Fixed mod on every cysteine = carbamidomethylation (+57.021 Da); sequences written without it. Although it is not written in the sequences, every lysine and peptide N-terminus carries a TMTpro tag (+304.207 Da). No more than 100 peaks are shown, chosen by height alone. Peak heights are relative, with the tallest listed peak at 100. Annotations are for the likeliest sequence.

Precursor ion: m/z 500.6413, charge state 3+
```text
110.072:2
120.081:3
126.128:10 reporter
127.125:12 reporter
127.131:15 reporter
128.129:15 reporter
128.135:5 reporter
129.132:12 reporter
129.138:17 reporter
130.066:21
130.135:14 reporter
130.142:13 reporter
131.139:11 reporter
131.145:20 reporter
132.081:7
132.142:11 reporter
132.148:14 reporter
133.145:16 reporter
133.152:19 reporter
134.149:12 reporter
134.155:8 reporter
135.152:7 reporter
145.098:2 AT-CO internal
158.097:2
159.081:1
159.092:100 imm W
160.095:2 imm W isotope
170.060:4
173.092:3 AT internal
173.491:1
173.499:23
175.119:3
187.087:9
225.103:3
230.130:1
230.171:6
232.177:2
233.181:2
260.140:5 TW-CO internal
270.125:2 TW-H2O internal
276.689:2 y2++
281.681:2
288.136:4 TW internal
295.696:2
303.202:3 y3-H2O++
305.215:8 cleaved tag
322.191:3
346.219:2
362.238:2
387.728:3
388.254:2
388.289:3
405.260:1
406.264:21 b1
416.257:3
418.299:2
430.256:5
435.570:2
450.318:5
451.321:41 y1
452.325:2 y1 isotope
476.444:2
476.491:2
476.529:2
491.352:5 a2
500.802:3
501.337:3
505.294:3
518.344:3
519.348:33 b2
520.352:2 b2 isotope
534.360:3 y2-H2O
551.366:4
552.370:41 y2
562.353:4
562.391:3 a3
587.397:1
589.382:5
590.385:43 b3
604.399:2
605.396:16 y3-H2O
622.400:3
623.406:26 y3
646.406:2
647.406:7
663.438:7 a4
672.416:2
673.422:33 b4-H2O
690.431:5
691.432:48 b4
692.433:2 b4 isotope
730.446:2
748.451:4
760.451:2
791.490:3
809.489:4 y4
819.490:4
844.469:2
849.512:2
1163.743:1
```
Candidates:
  TLATWATK: 99%
Modified residues: only the fixed ones
Molecular formula: C57[13C]14H116N12[15N]4O18
Theoretical neutral mass: 1498.9005 Da
Mass error: +1.1 ppm
Matched intensity: 78%
Backbone bonds with an ion: 7 of 7
From protein: Importin subunit beta-1 (Kpnb1, P70168)
Protein positions: 860-867
Observed mass: 1498.902 Da

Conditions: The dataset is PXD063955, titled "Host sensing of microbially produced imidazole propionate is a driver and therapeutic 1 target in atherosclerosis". The sample was prepared from Mus musculus. Proteolysis was carried out with trypsin. The instrument was Orbitrap Fusion, and the fragmentation method was HCD.